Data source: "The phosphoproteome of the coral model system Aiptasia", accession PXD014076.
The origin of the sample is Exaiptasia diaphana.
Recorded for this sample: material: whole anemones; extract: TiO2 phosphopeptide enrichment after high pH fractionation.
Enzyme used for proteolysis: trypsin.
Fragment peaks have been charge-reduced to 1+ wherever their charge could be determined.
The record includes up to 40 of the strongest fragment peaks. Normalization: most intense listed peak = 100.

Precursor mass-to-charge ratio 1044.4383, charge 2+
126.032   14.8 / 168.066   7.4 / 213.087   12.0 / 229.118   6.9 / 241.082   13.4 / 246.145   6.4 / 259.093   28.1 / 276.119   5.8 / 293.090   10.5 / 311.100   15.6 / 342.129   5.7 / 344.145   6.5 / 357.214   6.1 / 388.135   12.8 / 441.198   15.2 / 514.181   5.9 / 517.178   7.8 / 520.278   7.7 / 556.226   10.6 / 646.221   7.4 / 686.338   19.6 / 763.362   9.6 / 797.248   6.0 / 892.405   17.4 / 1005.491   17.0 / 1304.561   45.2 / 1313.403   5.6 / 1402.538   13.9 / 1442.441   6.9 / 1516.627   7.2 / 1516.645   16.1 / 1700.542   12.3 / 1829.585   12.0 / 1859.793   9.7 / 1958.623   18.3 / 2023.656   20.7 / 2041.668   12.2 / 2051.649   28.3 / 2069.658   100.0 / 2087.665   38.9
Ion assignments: y2 at 246.145 | y6 at 686.338 | b3 at 357.214 | b4 at 520.278 | b6 at 763.362 | b7 at 892.405 | b8 at 1005.491 | b11 at 1402.538 | y2-NH3 at 229.118 | y3-NH3 at 344.145 | b11-H3PO4 at 1304.561 | b13-H3PO4 at 1516.645 | int(DPDL) at 441.198
Peptide: KEVYNEELS(ph)DDPDLDNL - confident, 99%
Modified residues: phosphorylation on S9
Elemental formula: C85H131N20O39P
Calculated mass: 2086.8620 Da
Mass error: +0.0 ppm
Bonds covered: 7 of 16
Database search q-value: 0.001
Observed mass: 2086.862 Da